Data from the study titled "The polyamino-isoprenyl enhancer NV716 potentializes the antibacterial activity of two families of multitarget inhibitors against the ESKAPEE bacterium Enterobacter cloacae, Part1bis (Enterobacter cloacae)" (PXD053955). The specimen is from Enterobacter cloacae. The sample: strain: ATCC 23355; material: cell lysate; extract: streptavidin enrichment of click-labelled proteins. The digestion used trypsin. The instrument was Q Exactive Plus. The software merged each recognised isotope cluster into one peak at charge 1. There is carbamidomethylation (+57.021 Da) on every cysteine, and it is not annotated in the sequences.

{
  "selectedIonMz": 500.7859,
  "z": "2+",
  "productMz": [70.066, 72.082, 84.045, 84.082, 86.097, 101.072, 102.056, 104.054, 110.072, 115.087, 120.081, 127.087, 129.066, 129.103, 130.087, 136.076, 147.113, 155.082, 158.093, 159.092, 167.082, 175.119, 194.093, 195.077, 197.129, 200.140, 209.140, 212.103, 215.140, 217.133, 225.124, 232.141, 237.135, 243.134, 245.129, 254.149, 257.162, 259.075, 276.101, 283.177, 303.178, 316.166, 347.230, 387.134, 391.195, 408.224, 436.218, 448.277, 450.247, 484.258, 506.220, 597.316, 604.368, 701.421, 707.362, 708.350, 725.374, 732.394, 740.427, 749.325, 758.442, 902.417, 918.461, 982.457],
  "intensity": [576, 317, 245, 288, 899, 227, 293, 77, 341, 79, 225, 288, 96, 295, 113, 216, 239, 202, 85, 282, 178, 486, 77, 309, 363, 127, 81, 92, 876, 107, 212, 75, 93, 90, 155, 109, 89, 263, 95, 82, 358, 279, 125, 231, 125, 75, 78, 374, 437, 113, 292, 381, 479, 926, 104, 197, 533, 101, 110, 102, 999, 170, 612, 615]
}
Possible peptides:
#1 EIGPGVTSLK: firm
Modifications: none
Formula: C44H77N11O15
Error: -2.8 ppm
Intensity explained: 45%
Bond coverage: 6 of 9
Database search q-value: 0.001
Measured neutral mass: 999.557 Da
Residues the ladder does not order: E1-I2, G5-V6, S8-L9
Peak labels: y1 = 147.113, y3 = 347.230, y4 = 448.277, y6 = 604.368, y7 = 701.421, y8 = 758.442, b2 = 243.134, y1-18 = 129.103, y1-17 = 130.087, y8-18 = 740.427, b2-18 = 225.124, b5-18 = 436.218, a1 = 102.056, a2 = 215.140, internal GPG = 212.103, internal PGV = 254.149, imm P = 70.066, imm V = 72.082, imm E-18 = 84.045, imm K-17 = 84.082, imm L/I = 86.097